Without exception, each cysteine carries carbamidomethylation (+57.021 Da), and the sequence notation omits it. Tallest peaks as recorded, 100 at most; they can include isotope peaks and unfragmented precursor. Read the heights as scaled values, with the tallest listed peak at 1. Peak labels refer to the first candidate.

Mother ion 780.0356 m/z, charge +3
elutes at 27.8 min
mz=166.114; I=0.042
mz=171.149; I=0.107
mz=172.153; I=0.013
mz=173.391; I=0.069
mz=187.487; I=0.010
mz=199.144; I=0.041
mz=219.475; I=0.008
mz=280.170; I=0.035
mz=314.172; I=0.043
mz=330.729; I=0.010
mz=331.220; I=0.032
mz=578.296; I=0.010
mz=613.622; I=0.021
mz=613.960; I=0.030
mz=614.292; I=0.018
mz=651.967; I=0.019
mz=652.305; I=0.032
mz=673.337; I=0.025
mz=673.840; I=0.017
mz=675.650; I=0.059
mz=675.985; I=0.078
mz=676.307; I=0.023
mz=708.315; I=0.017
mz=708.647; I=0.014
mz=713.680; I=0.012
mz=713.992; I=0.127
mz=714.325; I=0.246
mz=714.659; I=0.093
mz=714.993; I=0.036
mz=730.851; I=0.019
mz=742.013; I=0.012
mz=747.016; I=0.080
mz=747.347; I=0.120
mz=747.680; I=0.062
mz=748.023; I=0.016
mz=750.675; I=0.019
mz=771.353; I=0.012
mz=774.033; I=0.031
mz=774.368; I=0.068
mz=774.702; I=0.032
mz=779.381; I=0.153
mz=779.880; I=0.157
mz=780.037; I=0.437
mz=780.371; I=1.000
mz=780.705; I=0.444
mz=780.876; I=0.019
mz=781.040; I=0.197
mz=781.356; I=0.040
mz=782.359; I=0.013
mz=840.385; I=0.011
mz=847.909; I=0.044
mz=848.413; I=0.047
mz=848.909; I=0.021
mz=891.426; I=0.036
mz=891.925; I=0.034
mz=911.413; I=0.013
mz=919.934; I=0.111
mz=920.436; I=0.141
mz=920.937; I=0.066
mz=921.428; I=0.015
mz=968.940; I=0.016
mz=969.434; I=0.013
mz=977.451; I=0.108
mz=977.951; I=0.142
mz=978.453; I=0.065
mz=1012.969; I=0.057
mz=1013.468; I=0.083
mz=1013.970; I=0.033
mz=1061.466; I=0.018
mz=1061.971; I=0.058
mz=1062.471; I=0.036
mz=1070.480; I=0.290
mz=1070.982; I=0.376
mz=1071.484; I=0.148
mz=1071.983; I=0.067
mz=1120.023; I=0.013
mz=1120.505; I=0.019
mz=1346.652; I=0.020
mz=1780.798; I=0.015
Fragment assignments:
parent 3+ iso1 780.371
parent 3+ iso2 780.705
parent 3+ 780.037
y19 2+ iso1 1070.982
y19 2+ 1070.480
y19 3+ iso1 714.325
parent 3+ iso3 781.040
y19 2+ iso2 1071.484
y17 2+ iso1 977.951
y16 2+ iso1 920.436
y19 3+ 713.992
y20 3+ iso1 747.347
y16 2+ 919.934
y17 2+ 977.451
a2 171.149
y19 3+ iso2 714.659
y18 2+ iso1 1013.468
y20 3+ 747.016
y18 3+ iso1 675.985
parent-NH3 3+ 774.368
y19 2+ iso3 1071.983
y16 2+ iso2 920.937
y17 2+ iso2 978.453
y20 3+ iso2 747.680
y18 3+ 675.650
y19-NH3 2+ 1061.971
y18 2+ 1012.969
y14 2+ iso1 848.413
y14 2+ 847.909
b3 314.172
y2 2+ 166.114
b2 199.144
y15 2+ 891.426
y19 3+ iso3 714.993
y19-NH3 2+ iso1 1062.471
y4 2+ 280.170
y15 2+ iso1 891.925
y18 2+ iso2 1013.970
parent-NH3 3+ iso1 774.702
y2 331.220
parent-H2O 3+ 774.033
y11 2+ 673.337
y14 2+ iso2 848.909
y12 2+ 730.851
y19-H2O 2+ 1061.466
y11 2+ iso1 673.840
y17-NH3 2+ 968.940
y20 2+ 1120.023
a2 iso1 172.153
y16-NH3 2+ 911.413
y17-NH3 2+ iso1 969.434
Hits:
1) VVDADGSHPDLTQEEADLDRR | 99%
Modifications: none | Bonds covered: 11 of 20 | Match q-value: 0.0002 | Species: Ferrimicrobium acidiphilum | Peptide ends: one end was not made by the enzyme | Residues the ladder does not order: H8-P9, L11-D17, L18-D19

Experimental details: Origin (species): Ferrimicrobium acidiphilum DSM 19497. The sample: run type: fraction series; strain: DSM 19497; material: cells; fraction: basic reverse phase fraction 03. Protease: trypsin. Instrument = Orbitrap Fusion; fragmentation = HCD.